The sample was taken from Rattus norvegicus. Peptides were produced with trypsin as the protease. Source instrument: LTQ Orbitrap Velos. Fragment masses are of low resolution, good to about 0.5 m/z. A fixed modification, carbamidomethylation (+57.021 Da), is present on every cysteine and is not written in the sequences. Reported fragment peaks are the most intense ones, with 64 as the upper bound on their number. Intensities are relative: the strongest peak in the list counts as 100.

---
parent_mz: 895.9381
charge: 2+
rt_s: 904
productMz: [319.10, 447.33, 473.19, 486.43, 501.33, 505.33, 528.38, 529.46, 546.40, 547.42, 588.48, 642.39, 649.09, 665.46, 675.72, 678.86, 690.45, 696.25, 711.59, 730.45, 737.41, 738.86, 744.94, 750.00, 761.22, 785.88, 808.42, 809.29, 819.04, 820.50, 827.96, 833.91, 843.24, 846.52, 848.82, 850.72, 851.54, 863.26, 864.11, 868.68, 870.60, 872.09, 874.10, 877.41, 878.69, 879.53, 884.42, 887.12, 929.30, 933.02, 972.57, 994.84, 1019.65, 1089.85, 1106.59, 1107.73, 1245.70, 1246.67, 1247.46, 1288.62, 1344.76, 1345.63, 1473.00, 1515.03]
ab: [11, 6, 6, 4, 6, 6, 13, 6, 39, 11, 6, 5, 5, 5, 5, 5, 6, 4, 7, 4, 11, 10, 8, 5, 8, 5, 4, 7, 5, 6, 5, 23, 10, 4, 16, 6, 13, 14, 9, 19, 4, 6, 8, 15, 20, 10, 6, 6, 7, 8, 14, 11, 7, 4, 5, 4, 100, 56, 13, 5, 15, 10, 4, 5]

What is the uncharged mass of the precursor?
With 1.00728 as the proton mass, (m/z − 1.00728) × 2 = 1789.862 Da.

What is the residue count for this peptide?
Residues: 17.

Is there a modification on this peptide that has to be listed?
No, there is none to report.

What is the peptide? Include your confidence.
SACKVPAQESLDVSGSR [secure, 99%]

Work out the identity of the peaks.
505.33 = y_5; 820.50 = y_8; 1245.70 = y_12; 1344.76 = y_13; 447.33 = b_4; 546.40 = b_5; 528.38 = b_5-H2O; 319.10 = b_3 or y_3; 887.12 = prec-H2O(2+); 547.42 = b_5 iso1; 1246.67 = y_12 iso1; 1345.63 = y_13 iso1